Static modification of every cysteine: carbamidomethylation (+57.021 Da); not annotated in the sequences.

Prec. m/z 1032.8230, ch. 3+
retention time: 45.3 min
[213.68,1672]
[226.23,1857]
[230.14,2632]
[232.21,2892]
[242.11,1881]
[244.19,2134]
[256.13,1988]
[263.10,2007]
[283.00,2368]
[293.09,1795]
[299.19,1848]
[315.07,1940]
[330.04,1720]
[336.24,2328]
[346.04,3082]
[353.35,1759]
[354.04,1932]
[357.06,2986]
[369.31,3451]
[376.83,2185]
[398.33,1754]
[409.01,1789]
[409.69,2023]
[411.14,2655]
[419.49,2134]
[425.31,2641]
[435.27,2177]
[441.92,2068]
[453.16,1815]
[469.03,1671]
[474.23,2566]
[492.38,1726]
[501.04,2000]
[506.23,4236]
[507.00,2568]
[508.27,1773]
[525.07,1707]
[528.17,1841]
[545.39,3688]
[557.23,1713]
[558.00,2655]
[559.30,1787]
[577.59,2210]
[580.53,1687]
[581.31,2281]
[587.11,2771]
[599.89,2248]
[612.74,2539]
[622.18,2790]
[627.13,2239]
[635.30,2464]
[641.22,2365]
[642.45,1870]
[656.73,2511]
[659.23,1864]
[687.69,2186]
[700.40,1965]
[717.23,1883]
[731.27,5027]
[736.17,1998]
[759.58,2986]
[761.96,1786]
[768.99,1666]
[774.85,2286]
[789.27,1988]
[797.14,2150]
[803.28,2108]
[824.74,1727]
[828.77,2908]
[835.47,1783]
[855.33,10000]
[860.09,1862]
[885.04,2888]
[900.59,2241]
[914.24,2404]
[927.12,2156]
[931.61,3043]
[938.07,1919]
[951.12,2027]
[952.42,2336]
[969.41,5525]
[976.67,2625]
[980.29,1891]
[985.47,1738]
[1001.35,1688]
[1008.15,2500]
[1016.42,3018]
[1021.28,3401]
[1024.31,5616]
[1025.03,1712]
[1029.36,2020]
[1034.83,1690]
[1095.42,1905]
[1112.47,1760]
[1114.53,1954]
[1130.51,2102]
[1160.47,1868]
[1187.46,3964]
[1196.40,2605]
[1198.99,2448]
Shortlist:
* IREQADM[Oxidation]ATGAVGMITDGSM[Oxidation]AEEILQNGR | 75%
* IREQADM[Oxidation]ATGAVGM[Oxidation]ITDGSMAEEILQNGR | 20%
Positional isomers that this scan does not fully resolve.
Protein match: NADPH dehydrogenase (namA, P54550)
Fragment matches under the best match: 969.41 y18^2+; 545.39 b10^2+; 346.04 y3; 931.61 b8; 232.21 y2; 587.11 y5; 474.23 y4; 1198.99 b23^2+; 1029.36 y9; 700.40 y6; 242.11 a2; 1160.47 b11; 768.99 y14^2+

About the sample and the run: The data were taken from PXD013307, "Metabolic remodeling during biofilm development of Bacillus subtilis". The origin of the sample is Bacillus subtilis subsp. subtilis NCIB 3610 = ATCC 6051 = DSM 10. Conditions of this sample: strain: NCIB 3610; material: pellicle biofilm cells; time: 32 h. The protease used was trypsin. Which fragmentation method? HCD. Low-resolution MS/MS; allow 0.5 m/z on fragment masses.